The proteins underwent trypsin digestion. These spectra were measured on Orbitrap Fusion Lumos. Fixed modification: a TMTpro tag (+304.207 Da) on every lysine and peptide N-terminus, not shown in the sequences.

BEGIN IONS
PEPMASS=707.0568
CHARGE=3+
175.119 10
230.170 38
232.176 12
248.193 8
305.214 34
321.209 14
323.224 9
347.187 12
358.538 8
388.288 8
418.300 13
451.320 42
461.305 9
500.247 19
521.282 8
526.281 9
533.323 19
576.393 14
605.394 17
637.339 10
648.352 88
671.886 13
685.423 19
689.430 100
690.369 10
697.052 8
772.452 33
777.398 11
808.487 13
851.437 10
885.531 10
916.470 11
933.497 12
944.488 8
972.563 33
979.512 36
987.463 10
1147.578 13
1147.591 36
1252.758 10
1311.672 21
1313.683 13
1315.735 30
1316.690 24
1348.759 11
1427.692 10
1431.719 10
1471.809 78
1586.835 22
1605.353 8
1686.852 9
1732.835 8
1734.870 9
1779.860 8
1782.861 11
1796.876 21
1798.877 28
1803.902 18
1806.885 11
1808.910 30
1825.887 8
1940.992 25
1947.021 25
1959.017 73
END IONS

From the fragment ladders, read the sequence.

Given a precursor m/z of 707.0568 and a charge of 3+, the neutral mass equals 2118.149 Da.

Start at 19.018 (water plus a proton) and follow the y series from the C-terminus:
y1 451.320: +432.302 = K(+304.21)
y3 685.423: +234.103 = a gap that could be A + Y, or F + S, or H + P
y4 772.452: +87.029 = S
y5 885.531: +113.079 = L/I
y6 972.563: +87.032 = S
y? 1471.809: +499.246 = unidentified residues
y? 1586.835: +115.026 = D
Gap from the last y ion to MH+: 532.32 = a gap that could be D + L/I, or E + V, after taking off the terminal +304.21

Beginning at a proton (1.007), read the b ions from the N-terminus:
b1 418.300: +417.293 = L/I with the terminal +304.21
b2 533.323: +115.023 = D
b3 648.352: +115.029 = D
b4 777.398: +129.046 = E
b5 933.497: +156.099 = R
b7 1147.591: +214.094 = a gap that could be D + V

Partial sequence: LDDER(214.094 Da)SLS(234.103 Da)K. L is written for L/I.

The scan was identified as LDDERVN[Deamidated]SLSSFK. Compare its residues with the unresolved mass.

- VN[Deamidated]: calculated 214.095, observed 214.094
- SF: calculated 234.100, observed 234.103
The peptide's calculated mass is 2118.145 Da.

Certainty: 98%
Matched peaks:
  451.320 y1
  685.423 y3
  772.452 y4
  885.531 y5
  972.563 y6
  671.886 y9^2+
  1471.809 y10
  1586.835 y11
  851.437 y12^2+
  418.300 b1
  533.323 b2
  648.352 b3
  777.398 b4
  933.497 b5
  1147.591 b7
  916.470 b5-NH3
  500.247 int(DERV)
  305.214 whole tag